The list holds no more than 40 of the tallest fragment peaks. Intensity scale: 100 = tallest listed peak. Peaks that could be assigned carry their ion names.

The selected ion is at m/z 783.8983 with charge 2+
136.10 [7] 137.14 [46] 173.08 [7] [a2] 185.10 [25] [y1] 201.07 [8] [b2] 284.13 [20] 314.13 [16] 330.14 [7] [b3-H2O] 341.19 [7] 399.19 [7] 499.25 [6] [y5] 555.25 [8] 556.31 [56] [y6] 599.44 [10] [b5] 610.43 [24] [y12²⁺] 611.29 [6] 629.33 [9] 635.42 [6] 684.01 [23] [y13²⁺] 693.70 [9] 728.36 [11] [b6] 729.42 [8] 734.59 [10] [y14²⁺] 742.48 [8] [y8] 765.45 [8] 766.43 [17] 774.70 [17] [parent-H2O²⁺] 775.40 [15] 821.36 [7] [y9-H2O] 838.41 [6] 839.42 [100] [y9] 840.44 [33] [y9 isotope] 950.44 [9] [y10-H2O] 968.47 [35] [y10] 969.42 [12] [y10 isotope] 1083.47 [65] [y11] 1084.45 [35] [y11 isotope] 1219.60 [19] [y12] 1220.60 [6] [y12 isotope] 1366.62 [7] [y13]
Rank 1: VTFK(+8.01)DEPGEGSGVAR(+10.01) (99%)
Modified residues: a heavy SILAC label on K4 and a heavy SILAC label on R15 | Elemental formula: C54[13C]12H105N13[15N]6O24 | Theoretical neutral mass: 1565.7805 Da | Precursor error: +1.0 ppm | From protein: E3 ubiquitin-protein ligase UBR5 (UBR5, O95071) | Residues: 2279-2293 | Taxon: Homo sapiens | Neutral mass: 1565.782 Da | Order not fixed by the main ion series: G8-E9, S11-A14

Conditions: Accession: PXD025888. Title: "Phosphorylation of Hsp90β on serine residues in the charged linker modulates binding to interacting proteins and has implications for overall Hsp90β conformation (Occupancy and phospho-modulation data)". The sample was obtained from Homo sapiens. Source instrument: Orbitrap Fusion. Fragment tolerance: 0.5 m/z.